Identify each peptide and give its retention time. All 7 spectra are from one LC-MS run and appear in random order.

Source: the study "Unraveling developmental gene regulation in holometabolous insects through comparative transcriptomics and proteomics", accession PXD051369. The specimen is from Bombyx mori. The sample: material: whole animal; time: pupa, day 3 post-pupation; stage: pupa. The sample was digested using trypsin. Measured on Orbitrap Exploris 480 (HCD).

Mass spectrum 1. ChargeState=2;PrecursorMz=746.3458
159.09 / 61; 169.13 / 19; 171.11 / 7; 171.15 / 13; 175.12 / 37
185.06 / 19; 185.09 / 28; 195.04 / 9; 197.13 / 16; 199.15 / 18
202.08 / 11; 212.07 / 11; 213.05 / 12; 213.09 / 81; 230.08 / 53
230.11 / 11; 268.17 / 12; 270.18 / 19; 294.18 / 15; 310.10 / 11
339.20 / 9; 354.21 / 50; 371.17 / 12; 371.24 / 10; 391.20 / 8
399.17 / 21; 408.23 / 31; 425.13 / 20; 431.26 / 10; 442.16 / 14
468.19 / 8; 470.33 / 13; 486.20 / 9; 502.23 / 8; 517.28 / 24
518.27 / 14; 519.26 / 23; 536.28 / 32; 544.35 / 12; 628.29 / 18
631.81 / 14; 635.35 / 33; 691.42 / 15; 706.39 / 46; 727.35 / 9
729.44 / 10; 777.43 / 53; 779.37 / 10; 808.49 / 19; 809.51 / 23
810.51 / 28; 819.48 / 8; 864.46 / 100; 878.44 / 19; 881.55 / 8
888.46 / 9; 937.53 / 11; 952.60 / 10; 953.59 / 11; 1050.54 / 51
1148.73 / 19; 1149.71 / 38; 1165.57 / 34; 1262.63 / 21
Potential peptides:
1. DNPDWSAAVQNFK	0.99
Peak annotations:
159.09 / 61 [W immonium]; 169.13 / 19 [?]; 171.11 / 7 [int. AV]; 171.15 / 13 [?]; 175.12 / 37 [?]
185.06 / 19 [?]; 185.09 / 28 [int. PD-CO]; 195.04 / 9 [?]; 197.13 / 16 [?]; 199.15 / 18 [?]
202.08 / 11 [a2]; 212.07 / 11 [b2-H2O]; 213.05 / 12 [b2-NH3]; 213.09 / 81 [int. PD]; 230.08 / 53 [b2]
230.11 / 11 [int. SAA]; 268.17 / 12 [?]; 270.18 / 19 [?]; 294.18 / 15 [y2]; 310.10 / 11 [b3-NH3]
339.20 / 9 [?]; 354.21 / 50 [?]; 371.17 / 12 [?]; 371.24 / 10 [?]; 391.20 / 8 [y3-NH3]
399.17 / 21 [int. PDW]; 408.23 / 31 [y3]; 425.13 / 20 [b4-NH3]; 431.26 / 10 [?]; 442.16 / 14 [b4]
468.19 / 8 [?]; 470.33 / 13 [?]; 486.20 / 9 [int. PDWS]; 502.23 / 8 [?]; 517.28 / 24 [?]
518.27 / 14 [y4-H2O]; 519.26 / 23 [y4-NH3]; 536.28 / 32 [y4]; 544.35 / 12 [?]; 628.29 / 18 [?]
631.81 / 14 [y11^2]; 635.35 / 33 [y5]; 691.42 / 15 [?]; 706.39 / 46 [y6]; 727.35 / 9 [?]
729.44 / 10 [?]; 777.43 / 53 [y7]; 779.37 / 10 [?]; 808.49 / 19 [?]; 809.51 / 23 [?]
810.51 / 28 [?]; 819.48 / 8 [?]; 864.46 / 100 [y8]; 878.44 / 19 [?]; 881.55 / 8 [?]
888.46 / 9 [?]; 937.53 / 11 [?]; 952.60 / 10 [?]; 953.59 / 11 [?]; 1050.54 / 51 [y9]
1148.73 / 19 [?]; 1149.71 / 38 [?]; 1165.57 / 34 [y10]; 1262.63 / 21 [y11]
RT: 86.3 min

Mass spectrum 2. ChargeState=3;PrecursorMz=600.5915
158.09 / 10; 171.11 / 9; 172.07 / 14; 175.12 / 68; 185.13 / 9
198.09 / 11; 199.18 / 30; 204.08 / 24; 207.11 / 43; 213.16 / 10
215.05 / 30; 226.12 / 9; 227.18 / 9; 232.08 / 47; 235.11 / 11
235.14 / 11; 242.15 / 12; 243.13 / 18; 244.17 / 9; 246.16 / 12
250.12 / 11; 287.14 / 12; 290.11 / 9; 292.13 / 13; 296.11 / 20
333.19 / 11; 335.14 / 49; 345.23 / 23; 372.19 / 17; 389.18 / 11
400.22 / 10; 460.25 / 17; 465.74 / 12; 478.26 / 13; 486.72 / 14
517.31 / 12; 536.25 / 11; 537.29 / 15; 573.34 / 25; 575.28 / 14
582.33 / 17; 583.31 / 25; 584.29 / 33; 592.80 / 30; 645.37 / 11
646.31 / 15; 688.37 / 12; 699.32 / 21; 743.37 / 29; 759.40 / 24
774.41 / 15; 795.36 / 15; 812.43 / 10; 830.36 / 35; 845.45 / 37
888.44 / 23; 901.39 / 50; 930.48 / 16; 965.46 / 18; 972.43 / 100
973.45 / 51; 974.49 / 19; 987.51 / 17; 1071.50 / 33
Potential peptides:
1. AC(cam)YGNYVAAMDNHSAR	0.99
Peak annotations:
158.09 / 10 [y1-NH3]; 171.11 / 9 [?]; 172.07 / 14 [?]; 175.12 / 68 [y1]; 185.13 / 9 [?]
198.09 / 11 [?]; 199.18 / 30 [?]; 204.08 / 24 [a2]; 207.11 / 43 [?]; 213.16 / 10 [?]
215.05 / 30 [?]; 226.12 / 9 [?]; 227.18 / 9 [?]; 232.08 / 47 [b2]; 235.11 / 11 [?]
235.14 / 11 [?]; 242.15 / 12 [int. VAA]; 243.13 / 18 [?]; 244.17 / 9 [?]; 246.16 / 12 [y2]
250.12 / 11 [?]; 287.14 / 12 [?]; 290.11 / 9 [?]; 292.13 / 13 [?]; 296.11 / 20 [?]
333.19 / 11 [y3]; 335.14 / 49 [int. YGN]; 345.23 / 23 [?]; 372.19 / 17 [?]; 389.18 / 11 [?]
400.22 / 10 [?]; 460.25 / 17 [?]; 465.74 / 12 [?]; 478.26 / 13 [?]; 486.72 / 14 [y9^2]
517.31 / 12 [?]; 536.25 / 11 [y10^2]; 537.29 / 15 [?]; 573.34 / 25 [?]; 575.28 / 14 [?]
582.33 / 17 [?]; 583.31 / 25 [?]; 584.29 / 33 [y5]; 592.80 / 30 [?]; 645.37 / 11 [?]
646.31 / 15 [?]; 688.37 / 12 [?]; 699.32 / 21 [y6]; 743.37 / 29 [?]; 759.40 / 24 [?]
774.41 / 15 [?]; 795.36 / 15 [?]; 812.43 / 10 [?]; 830.36 / 35 [y7]; 845.45 / 37 [?]
888.44 / 23 [?]; 901.39 / 50 [y8]; 930.48 / 16 [?]; 965.46 / 18 [?]; 972.43 / 100 [y9]
973.45 / 51 [?]; 974.49 / 19 [?]; 987.51 / 17 [?]; 1071.50 / 33 [y10]
RT: 54.7 min

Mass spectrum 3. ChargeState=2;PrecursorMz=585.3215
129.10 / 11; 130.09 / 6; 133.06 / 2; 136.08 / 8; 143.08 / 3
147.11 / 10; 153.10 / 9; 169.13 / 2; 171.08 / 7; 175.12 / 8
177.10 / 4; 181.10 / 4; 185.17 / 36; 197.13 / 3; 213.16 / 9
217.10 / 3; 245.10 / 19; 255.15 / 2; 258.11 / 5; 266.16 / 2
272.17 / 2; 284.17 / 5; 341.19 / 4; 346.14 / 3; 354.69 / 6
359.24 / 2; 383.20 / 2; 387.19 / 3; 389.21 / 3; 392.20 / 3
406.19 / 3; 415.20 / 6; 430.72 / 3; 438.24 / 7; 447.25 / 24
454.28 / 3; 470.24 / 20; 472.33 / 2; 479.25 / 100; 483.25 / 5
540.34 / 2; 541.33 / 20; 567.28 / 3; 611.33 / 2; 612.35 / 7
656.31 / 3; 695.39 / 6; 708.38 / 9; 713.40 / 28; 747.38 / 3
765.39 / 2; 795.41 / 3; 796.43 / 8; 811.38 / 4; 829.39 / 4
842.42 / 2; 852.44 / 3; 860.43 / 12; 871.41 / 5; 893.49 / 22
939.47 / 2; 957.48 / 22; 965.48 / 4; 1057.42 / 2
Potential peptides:
1. LVPM(ox)TASLGHK	0.99
Peak annotations:
129.10 / 11 [y1-H2O]; 130.09 / 6 [y1-NH3]; 133.06 / 2 [?]; 136.08 / 8 [?]; 143.08 / 3 [?]
147.11 / 10 [y1]; 153.10 / 9 [?]; 169.13 / 2 [int. VP-CO]; 171.08 / 7 [?]; 175.12 / 8 [?]
177.10 / 4 [?]; 181.10 / 4 [?]; 185.17 / 36 [a2]; 197.13 / 3 [int. VP]; 213.16 / 9 [b2]
217.10 / 3 [int. PM(ox)-CO]; 245.10 / 19 [int. PM(ox)]; 255.15 / 2 [?]; 258.11 / 5 [?]; 266.16 / 2 [y2-H2O]
272.17 / 2 [?]; 284.17 / 5 [y2]; 341.19 / 4 [y3]; 346.14 / 3 [int. PM(ox)T]; 354.69 / 6 [?]
359.24 / 2 [?]; 383.20 / 2 [?]; 387.19 / 3 [?]; 389.21 / 3 [?]; 392.20 / 3 [?]
406.19 / 3 [?]; 415.20 / 6 [?]; 430.72 / 3 [y8^2]; 438.24 / 7 [?]; 447.25 / 24 [y9-CH4SO^2]
454.28 / 3 [y4]; 470.24 / 20 [y9-H2O^2]; 472.33 / 2 [?]; 479.25 / 100 [y9^2]; 483.25 / 5 [?]
540.34 / 2 [?]; 541.33 / 20 [?]; 567.28 / 3 [?]; 611.33 / 2 [?]; 612.35 / 7 [y6]
656.31 / 3 [?]; 695.39 / 6 [y7-H2O]; 708.38 / 9 [?]; 713.40 / 28 [y7]; 747.38 / 3 [?]
765.39 / 2 [?]; 795.41 / 3 [?]; 796.43 / 8 [y8-CH4SO]; 811.38 / 4 [?]; 829.39 / 4 [?]
842.42 / 2 [y8-H2O]; 852.44 / 3 [?]; 860.43 / 12 [y8]; 871.41 / 5 [?]; 893.49 / 22 [y9-CH4SO]
939.47 / 2 [y9-H2O]; 957.48 / 22 [y9]; 965.48 / 4 [?]; 1057.42 / 2 [?]
RT: 40.8 min

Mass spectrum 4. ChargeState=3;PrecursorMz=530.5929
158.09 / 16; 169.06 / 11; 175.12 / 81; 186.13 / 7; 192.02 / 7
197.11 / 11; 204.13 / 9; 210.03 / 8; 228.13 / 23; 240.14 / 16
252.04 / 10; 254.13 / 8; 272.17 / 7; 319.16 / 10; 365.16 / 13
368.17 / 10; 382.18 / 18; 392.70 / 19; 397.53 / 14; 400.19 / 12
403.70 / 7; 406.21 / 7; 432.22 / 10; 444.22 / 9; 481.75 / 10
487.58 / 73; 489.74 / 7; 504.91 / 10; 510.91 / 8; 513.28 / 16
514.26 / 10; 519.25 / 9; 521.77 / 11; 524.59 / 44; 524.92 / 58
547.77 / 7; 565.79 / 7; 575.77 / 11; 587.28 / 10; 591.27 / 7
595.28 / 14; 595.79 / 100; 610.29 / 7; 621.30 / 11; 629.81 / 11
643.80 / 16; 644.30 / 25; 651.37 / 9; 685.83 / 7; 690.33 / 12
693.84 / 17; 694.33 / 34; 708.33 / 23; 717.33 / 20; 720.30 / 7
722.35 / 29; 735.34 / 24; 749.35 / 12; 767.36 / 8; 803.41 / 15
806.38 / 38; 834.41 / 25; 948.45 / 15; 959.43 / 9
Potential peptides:
1. EGGRPMRPNYQER	0.99
Peak annotations:
158.09 / 16 [y1-NH3]; 169.06 / 11 [b2-H2O]; 175.12 / 81 [y1]; 186.13 / 7 [?]; 192.02 / 7 [?]
197.11 / 11 [?]; 204.13 / 9 [?]; 210.03 / 8 [?]; 228.13 / 23 [?]; 240.14 / 16 [?]
252.04 / 10 [?]; 254.13 / 8 [?]; 272.17 / 7 [?]; 319.16 / 10 [?]; 365.16 / 13 [?]
368.17 / 10 [?]; 382.18 / 18 [b4-H2O]; 392.70 / 19 [b7^2]; 397.53 / 14 [?]; 400.19 / 12 [b4]
403.70 / 7 [y6^2]; 406.21 / 7 [?]; 432.22 / 10 [y3]; 444.22 / 9 [?]; 481.75 / 10 [y7^2]
487.58 / 73 [y12^3]; 489.74 / 7 [?]; 504.91 / 10 [?]; 510.91 / 8 [?]; 513.28 / 16 [?]
514.26 / 10 [?]; 519.25 / 9 [?]; 521.77 / 11 [?]; 524.59 / 44 [precursor-H2O^3]; 524.92 / 58 [precursor-NH3^3]
547.77 / 7 [?]; 565.79 / 7 [?]; 575.77 / 11 [?]; 587.28 / 10 [y9-NH3^2]; 591.27 / 7 [?]
595.28 / 14 [y4]; 595.79 / 100 [y9^2]; 610.29 / 7 [?]; 621.30 / 11 [?]; 629.81 / 11 [?]
643.80 / 16 [b11^2]; 644.30 / 25 [b11^2 iso1]; 651.37 / 9 [?]; 685.83 / 7 [?]; 690.33 / 12 [?]
693.84 / 17 [y11-NH3^2]; 694.33 / 34 [?]; 708.33 / 23 [b12^2]; 717.33 / 20 [?]; 720.30 / 7 [?]
722.35 / 29 [y12-NH3^2]; 735.34 / 24 [?]; 749.35 / 12 [?]; 767.36 / 8 [b7-NH3]; 803.41 / 15 [?]
806.38 / 38 [y6]; 834.41 / 25 [?]; 948.45 / 15 [?]; 959.43 / 9 [?]
RT: 25.7 min

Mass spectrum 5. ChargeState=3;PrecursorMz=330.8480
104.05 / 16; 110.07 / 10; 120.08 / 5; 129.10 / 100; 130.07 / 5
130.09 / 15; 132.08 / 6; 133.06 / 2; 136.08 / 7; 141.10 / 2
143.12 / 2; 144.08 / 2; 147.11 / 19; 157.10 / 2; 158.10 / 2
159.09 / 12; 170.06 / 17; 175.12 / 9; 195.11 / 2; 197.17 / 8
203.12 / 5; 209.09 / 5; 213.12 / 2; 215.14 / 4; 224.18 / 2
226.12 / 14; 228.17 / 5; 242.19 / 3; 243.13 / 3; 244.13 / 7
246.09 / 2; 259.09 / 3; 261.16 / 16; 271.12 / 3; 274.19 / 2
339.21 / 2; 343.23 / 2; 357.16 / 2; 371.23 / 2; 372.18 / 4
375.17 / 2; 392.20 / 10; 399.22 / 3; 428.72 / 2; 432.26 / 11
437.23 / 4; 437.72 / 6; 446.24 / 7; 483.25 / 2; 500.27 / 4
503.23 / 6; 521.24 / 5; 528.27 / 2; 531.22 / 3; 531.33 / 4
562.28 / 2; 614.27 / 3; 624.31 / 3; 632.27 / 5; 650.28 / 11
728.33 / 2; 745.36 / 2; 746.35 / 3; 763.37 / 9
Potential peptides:
1. VKIEEMNK	0.99
Peak annotations:
104.05 / 16 [M immonium]; 110.07 / 10 [?]; 120.08 / 5 [?]; 129.10 / 100 [y1-H2O]; 130.07 / 5 [?]
130.09 / 15 [y1-NH3]; 132.08 / 6 [?]; 133.06 / 2 [?]; 136.08 / 7 [?]; 141.10 / 2 [?]
143.12 / 2 [?]; 144.08 / 2 [?]; 147.11 / 19 [y1]; 157.10 / 2 [?]; 158.10 / 2 [?]
159.09 / 12 [?]; 170.06 / 17 [?]; 175.12 / 9 [?]; 195.11 / 2 [?]; 197.17 / 8 [?]
203.12 / 5 [?]; 209.09 / 5 [?]; 213.12 / 2 [?]; 215.14 / 4 [?]; 224.18 / 2 [?]
226.12 / 14 [?]; 228.17 / 5 [b2]; 242.19 / 3 [?]; 243.13 / 3 [?]; 244.13 / 7 [y2-NH3]
246.09 / 2 [?]; 259.09 / 3 [?]; 261.16 / 16 [y2]; 271.12 / 3 [?]; 274.19 / 2 [?]
339.21 / 2 [?]; 343.23 / 2 [?]; 357.16 / 2 [?]; 371.23 / 2 [int. KIE]; 372.18 / 4 [int. IEE]
375.17 / 2 [y3-NH3]; 392.20 / 10 [y3]; 399.22 / 3 [?]; 428.72 / 2 [?]; 432.26 / 11 [?]
437.23 / 4 [y7-H2O^2]; 437.72 / 6 [y7-NH3^2]; 446.24 / 7 [y7^2]; 483.25 / 2 [?]; 500.27 / 4 [int. KIEE]
503.23 / 6 [y4-H2O]; 521.24 / 5 [y4]; 528.27 / 2 [?]; 531.22 / 3 [?]; 531.33 / 4 [?]
562.28 / 2 [?]; 614.27 / 3 [?]; 624.31 / 3 [?]; 632.27 / 5 [y5-H2O]; 650.28 / 11 [y5]
728.33 / 2 [?]; 745.36 / 2 [y6-H2O]; 746.35 / 3 [y6-NH3]; 763.37 / 9 [y6]
RT: 31.8 min

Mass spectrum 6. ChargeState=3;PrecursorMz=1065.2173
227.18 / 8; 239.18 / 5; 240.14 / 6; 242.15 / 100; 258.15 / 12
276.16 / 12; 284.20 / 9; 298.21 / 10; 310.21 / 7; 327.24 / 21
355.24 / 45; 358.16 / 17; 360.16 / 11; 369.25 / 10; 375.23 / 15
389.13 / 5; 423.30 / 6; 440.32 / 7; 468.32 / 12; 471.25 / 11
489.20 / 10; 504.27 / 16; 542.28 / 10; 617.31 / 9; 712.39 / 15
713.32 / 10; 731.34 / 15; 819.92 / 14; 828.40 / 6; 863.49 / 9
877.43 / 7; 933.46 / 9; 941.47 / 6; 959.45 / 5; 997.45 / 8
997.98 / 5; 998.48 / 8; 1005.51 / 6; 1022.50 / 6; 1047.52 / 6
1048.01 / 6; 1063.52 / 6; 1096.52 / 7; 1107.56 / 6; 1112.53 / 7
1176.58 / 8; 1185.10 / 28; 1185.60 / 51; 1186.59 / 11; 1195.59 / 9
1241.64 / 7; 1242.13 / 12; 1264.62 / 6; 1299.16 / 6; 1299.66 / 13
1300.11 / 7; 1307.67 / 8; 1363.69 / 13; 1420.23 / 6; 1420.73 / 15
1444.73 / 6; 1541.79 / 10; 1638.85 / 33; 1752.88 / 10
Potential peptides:
1. AVALLEDLPFDEKNPPHSIEDFVIEVEK	0.99
Peak annotations:
227.18 / 8 [int. LL]; 239.18 / 5 [?]; 240.14 / 6 [?]; 242.15 / 100 [b3]; 258.15 / 12 [y2-H2O]
276.16 / 12 [y2]; 284.20 / 9 [int. VAL]; 298.21 / 10 [int. ALL]; 310.21 / 7 [?]; 327.24 / 21 [a4]
355.24 / 45 [b4]; 358.16 / 17 [int. LED]; 360.16 / 11 [int. PFD]; 369.25 / 10 [?]; 375.23 / 15 [y3]
389.13 / 5 [?]; 423.30 / 6 [?]; 440.32 / 7 [a5]; 468.32 / 12 [b5]; 471.25 / 11 [int. LLED]
489.20 / 10 [int. PFDE]; 504.27 / 16 [y4]; 542.28 / 10 [?]; 617.31 / 9 [?]; 712.39 / 15 [b7]
713.32 / 10 [?]; 731.34 / 15 [int. PFDEKN]; 819.92 / 14 [y14^2]; 828.40 / 6 [?]; 863.49 / 9 [y7]
877.43 / 7 [?]; 933.46 / 9 [?]; 941.47 / 6 [?]; 959.45 / 5 [?]; 997.45 / 8 [?]
997.98 / 5 [?]; 998.48 / 8 [?]; 1005.51 / 6 [y17^2]; 1022.50 / 6 [?]; 1047.52 / 6 [?]
1048.01 / 6 [?]; 1063.52 / 6 [?]; 1096.52 / 7 [?]; 1107.56 / 6 [y9]; 1112.53 / 7 [?]
1176.58 / 8 [y20-NH3^2]; 1185.10 / 28 [y20^2]; 1185.60 / 51 [y20^2 iso1]; 1186.59 / 11 [?]; 1195.59 / 9 [?]
1241.64 / 7 [y21^2]; 1242.13 / 12 [y21^2 iso1]; 1264.62 / 6 [?]; 1299.16 / 6 [y22^2]; 1299.66 / 13 [y22^2 iso1]
1300.11 / 7 [?]; 1307.67 / 8 [y11]; 1363.69 / 13 [?]; 1420.23 / 6 [y24^2]; 1420.73 / 15 [y24^2 iso1]
1444.73 / 6 [y12]; 1541.79 / 10 [y13]; 1638.85 / 33 [y14]; 1752.88 / 10 [y15]
RT: 113.6 min

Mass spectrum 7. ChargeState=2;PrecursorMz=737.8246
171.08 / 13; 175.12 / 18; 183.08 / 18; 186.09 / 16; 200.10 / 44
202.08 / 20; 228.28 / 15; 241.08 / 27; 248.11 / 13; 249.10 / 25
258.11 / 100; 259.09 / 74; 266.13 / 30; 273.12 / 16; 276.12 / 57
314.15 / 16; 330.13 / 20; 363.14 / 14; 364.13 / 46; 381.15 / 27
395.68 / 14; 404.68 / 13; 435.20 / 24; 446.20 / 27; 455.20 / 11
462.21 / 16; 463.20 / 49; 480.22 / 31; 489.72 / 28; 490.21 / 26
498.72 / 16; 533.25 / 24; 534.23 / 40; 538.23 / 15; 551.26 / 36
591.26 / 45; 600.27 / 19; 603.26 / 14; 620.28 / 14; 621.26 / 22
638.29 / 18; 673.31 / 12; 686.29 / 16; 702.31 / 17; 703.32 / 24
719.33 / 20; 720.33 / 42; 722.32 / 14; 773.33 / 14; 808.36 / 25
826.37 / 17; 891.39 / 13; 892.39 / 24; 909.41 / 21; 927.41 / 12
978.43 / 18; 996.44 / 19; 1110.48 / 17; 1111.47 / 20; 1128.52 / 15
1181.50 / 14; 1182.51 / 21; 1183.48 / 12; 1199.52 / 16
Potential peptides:
1. QHDVASTSTSNAQE	0.99
Peak annotations:
171.08 / 13 [?]; 175.12 / 18 [?]; 183.08 / 18 [?]; 186.09 / 16 [int. NA]; 200.10 / 44 [int. AQ]
202.08 / 20 [int. SN]; 228.28 / 15 [?]; 241.08 / 27 [?]; 248.11 / 13 [b2-H2O]; 249.10 / 25 [b2-NH3]
258.11 / 100 [y2-H2O]; 259.09 / 74 [y2-NH3]; 266.13 / 30 [b2]; 273.12 / 16 [int. SNA]; 276.12 / 57 [y2]
314.15 / 16 [int. NAQ]; 330.13 / 20 [y3-NH3]; 363.14 / 14 [b3-H2O]; 364.13 / 46 [b3-NH3]; 381.15 / 27 [b3]
395.68 / 14 [?]; 404.68 / 13 [b8-H2O^2]; 435.20 / 24 [?]; 446.20 / 27 [?]; 455.20 / 11 [b9-H2O^2]
462.21 / 16 [b4-H2O]; 463.20 / 49 [b4-NH3]; 480.22 / 31 [b4]; 489.72 / 28 [?]; 490.21 / 26 [?]
498.72 / 16 [b10-H2O^2]; 533.25 / 24 [b5-H2O]; 534.23 / 40 [b5-NH3]; 538.23 / 15 [?]; 551.26 / 36 [b5]
591.26 / 45 [b12-H2O^2]; 600.27 / 19 [b12^2]; 603.26 / 14 [?]; 620.28 / 14 [b6-H2O]; 621.26 / 22 [b6-NH3]
638.29 / 18 [b6]; 673.31 / 12 [?]; 686.29 / 16 [?]; 702.31 / 17 [?]; 703.32 / 24 [?]
719.33 / 20 [?]; 720.33 / 42 [?]; 722.32 / 14 [b7-NH3]; 773.33 / 14 [?]; 808.36 / 25 [b8-H2O]
826.37 / 17 [b8]; 891.39 / 13 [?]; 892.39 / 24 [?]; 909.41 / 21 [b9-H2O]; 927.41 / 12 [b9]
978.43 / 18 [?]; 996.44 / 19 [b10-H2O]; 1110.48 / 17 [b11-H2O]; 1111.47 / 20 [b11-NH3]; 1128.52 / 15 [?]
1181.50 / 14 [b12-H2O]; 1182.51 / 21 [b12-NH3]; 1183.48 / 12 [?]; 1199.52 / 16 [b12]
RT: 21.7 min